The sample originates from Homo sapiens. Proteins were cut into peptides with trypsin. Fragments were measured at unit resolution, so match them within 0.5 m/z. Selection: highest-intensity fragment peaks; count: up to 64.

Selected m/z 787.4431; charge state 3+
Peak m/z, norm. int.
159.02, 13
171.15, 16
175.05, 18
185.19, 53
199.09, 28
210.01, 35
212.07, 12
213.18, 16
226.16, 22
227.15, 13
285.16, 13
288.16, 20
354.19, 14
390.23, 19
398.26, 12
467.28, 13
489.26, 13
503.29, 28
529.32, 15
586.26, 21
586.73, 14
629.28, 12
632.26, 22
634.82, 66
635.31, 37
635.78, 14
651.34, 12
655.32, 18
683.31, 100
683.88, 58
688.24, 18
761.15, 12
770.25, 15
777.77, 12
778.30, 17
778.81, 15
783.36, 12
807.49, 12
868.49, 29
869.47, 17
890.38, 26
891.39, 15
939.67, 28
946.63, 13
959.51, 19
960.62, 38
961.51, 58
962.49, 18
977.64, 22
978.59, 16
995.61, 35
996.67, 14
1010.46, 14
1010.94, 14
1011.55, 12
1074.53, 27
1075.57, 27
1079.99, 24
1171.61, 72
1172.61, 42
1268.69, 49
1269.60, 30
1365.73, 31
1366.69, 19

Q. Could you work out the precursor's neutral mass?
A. 2359.307 Da, found by subtracting 1.00728 from the m/z and multiplying the difference by 3.

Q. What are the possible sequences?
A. LVKPQKLSTPPPLAEEEGLASR (secure)

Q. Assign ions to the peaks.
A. b3++ 171.15, y1 175.05, a2 185.19, b2 213.18, y5 503.29, y11++ 586.26, y6 632.26, y12++ 634.82, y13++ 683.31, y15++ 777.77, b7 807.49, y8 890.38, y8 isotope 891.39, y9 961.51, y9 isotope 962.49, b9-H2O 977.64, b9 995.61, b9 isotope 996.67, y19++ 1010.46, y10 1074.53, y11 1171.61, y11 isotope 1172.61, y12 1268.69, y12 isotope 1269.60, y13 1365.73, y13 isotope 1366.69

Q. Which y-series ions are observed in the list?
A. y1, y5, y6, y8, y9, y10, y11, y12, y13, y15 and y19.

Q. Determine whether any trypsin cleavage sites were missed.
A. 1 left uncut: after K6.